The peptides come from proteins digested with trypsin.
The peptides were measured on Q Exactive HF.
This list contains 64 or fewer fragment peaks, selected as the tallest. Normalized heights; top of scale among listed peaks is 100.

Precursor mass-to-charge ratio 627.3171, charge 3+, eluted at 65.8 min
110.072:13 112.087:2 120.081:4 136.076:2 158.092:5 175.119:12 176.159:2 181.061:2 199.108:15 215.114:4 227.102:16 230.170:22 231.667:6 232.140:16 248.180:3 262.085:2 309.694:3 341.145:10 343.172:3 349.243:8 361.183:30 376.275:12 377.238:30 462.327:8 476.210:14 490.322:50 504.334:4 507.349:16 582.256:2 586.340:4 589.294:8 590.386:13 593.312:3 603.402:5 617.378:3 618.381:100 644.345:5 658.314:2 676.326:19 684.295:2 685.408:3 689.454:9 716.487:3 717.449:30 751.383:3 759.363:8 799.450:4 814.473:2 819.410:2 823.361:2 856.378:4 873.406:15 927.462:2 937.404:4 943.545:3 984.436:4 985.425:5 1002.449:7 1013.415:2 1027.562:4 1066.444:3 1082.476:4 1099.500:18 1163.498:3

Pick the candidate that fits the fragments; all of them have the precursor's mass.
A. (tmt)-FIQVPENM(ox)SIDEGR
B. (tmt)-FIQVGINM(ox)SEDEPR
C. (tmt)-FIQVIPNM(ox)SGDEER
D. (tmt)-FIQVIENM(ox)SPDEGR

(A)

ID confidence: confident
Annotated peaks:
112.087 immonium R-NH3
120.081 immonium F
158.092 y1-NH3
175.119 y1
199.108 int PE-CO
215.114 y2-NH3
227.102 int PE
230.170 intact tag
232.140 y2
262.085 int NM(ox)
341.145 int PEN
343.172 y3-H2O
349.243 a1
361.183 y3
377.238 b1
462.327 a2
476.210 y4
490.322 b2
582.256 y10^2+
589.294 y5
590.386 a3
618.381 b3
658.314 y6-H2O
676.326 y6
689.454 a4
717.449 b4
759.363 y7-CH4SO
823.361 y7
873.406 y8-CH4SO
937.404 y8
943.545 b6
1002.449 y9-CH4SO
1066.444 y9
1099.500 y10-CH4SO
1163.498 y10
Another precursor seems to contribute: (tmt)-DLQVNVEHLVQK(tmt) [z=3] - y1 376.275, y2 504.334, b3 586.340, y3 603.402, b4 685.408, y4 716.487, b5 799.450, b7 1027.562